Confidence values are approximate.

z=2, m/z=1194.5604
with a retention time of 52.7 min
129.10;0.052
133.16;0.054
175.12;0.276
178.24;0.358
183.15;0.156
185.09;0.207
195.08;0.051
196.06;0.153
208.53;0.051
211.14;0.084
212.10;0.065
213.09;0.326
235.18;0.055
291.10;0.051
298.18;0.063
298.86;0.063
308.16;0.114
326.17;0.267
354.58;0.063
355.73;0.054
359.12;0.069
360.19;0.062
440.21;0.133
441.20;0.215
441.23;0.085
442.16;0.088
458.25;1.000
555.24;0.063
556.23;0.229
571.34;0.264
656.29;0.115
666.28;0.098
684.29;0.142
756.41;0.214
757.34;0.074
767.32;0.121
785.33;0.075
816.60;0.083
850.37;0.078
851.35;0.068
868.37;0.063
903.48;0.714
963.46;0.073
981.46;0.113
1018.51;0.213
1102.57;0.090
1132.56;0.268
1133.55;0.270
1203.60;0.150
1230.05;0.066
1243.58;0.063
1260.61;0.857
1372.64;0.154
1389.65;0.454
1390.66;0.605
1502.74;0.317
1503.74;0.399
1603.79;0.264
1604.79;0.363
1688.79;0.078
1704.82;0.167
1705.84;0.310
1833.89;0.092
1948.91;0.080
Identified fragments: y1 +R = 175.12 | y3 +PW = 458.25 | y4 +L = 571.34 | y6 +GQ = 756.41 | y7 +F = 903.48 | y8 +D = 1018.51 | y9 +N = 1132.56 | y10 +A = 1203.60 | y11 +G = 1260.61 | y12 +E = 1389.65 | y13 +L = 1502.74 | y14 +T = 1603.79 | y15 +T = 1704.82 | y16 +Q(deam) = 1833.89 | y17 +D = 1948.91 | b2 +DP = 213.09 | b3 +I = 326.17 | b4 +N = 440.21 | b5 +D = 555.24 | b6 +Q(deam) = 684.29 | b7 +T = 785.33 | y3-NH3 = 441.23 | y11-NH3 = 1243.58 | y12-NH3 = 1372.64 | b2-H2O = 195.08 | b3-H2O = 308.16 | b6-H2O = 666.28 | b7-H2O = 767.32 | b8-H2O = 868.37 | b9-H2O = 981.46 | a2 = 185.09 | a3 = 298.18 | a6 = 656.29 | a7 = 757.34 | int. PI-CO = 183.15 | int. PI = 211.14 | int. NDQ(deam) = 359.12 | y9 M+1 = 1133.55 | y12 M+1 = 1390.66 | y13 M+1 = 1503.74 | y14 M+1 = 1604.79 | y15 M+1 = 1705.84
Rank 1: DPINDQ(deam)TTLEGANDFGQLPWR, 85% or DPIN(deam)DQTTLEGANDFGQLPWR, 15%
Too few site-determining ions to place the modification firmly.
Chemical formula: C104H154N28O37 | Calculated monoisotopic mass: 2387.1030 Da | Mass error: +1.4 ppm | Intensity explained: 82% | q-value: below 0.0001

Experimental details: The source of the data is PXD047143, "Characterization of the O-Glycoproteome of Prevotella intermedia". The sample was prepared from Prevotella intermedia ATCC 25611 = DSM 20706. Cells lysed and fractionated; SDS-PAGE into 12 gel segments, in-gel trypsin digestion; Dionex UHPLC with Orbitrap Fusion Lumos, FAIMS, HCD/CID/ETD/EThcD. Digestion of the proteins employed trypsin. Recorded on Orbitrap Fusion Lumos.